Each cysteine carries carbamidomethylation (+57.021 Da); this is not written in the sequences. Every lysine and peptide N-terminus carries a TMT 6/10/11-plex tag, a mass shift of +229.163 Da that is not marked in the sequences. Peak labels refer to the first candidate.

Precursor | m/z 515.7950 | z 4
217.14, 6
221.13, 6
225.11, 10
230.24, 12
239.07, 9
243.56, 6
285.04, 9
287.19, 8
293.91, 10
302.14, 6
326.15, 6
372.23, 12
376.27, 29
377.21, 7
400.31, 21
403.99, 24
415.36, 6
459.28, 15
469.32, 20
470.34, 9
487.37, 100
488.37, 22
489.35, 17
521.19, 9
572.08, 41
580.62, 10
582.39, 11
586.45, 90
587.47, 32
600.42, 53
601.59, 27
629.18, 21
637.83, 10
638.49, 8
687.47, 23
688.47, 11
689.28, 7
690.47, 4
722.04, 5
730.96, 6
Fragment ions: b1 at 287.19 | y3++ at 293.91 | a2 at 372.23 | y1 at 376.27 | y1 isotope at 377.21 | b2 at 400.31 | a3 at 459.28 | b3-H2O at 469.32 | b3-H2O isotope at 470.34 | b3 at 487.37 | b3 isotope at 488.37 | y2 at 489.35 | y8++ at 580.62 | b4-H2O at 582.39 | y3 at 586.45 | y3 isotope at 587.47 | b4 at 600.42 | b4 isotope at 601.59 | y9++ at 637.83 | y4 at 687.47 | y4 isotope at 688.47 | y10-H2O++ at 722.04 | y10++ at 730.96
Candidates: {"GLSIWDTFSHTPLK": "99%"}
Mods: only the fixed ones
Formula: C91[13C]8H152N20[15N]2O25
Theoretical neutral mass: 2059.1508 Da
Mass error: +0.0 ppm
Cleavages seen: 10 of 13
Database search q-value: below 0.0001
From protein: Lactase/phlorizin hydrolase (Lct, F8VPT3)
Organism: Mus musculus

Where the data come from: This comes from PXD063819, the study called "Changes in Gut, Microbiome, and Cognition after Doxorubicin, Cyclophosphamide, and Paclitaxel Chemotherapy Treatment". The sample material stems from Mus musculus. Mice were treated with chemotherapy (doxorubicin, cyclophosphamide and paclitaxel) to relate intestinal inflammation, gut microbiome changes and cognitive changes. Proteins were quantified in one TMT multiplex combining treated and control samples, split into basic-pH super-fractions. The proteins were cleaved with trypsin. Measured on Orbitrap Eclipse. Fragment tolerance: 0.5 m/z.